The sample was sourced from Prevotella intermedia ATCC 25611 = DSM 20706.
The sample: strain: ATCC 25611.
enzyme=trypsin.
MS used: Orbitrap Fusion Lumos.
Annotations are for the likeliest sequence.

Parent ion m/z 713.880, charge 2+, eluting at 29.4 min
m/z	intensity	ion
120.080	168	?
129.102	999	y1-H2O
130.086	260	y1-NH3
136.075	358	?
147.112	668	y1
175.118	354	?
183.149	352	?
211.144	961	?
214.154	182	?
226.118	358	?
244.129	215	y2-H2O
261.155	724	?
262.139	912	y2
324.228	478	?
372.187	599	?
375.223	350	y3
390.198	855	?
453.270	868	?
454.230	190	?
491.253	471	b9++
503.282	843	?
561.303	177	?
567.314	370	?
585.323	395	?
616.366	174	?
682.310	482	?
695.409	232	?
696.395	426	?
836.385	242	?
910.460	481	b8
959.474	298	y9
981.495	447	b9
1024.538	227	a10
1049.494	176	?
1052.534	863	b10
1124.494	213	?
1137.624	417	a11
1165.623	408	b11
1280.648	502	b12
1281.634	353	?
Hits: {"(+26.02)-ATLRPESEAALDK": "moderate"}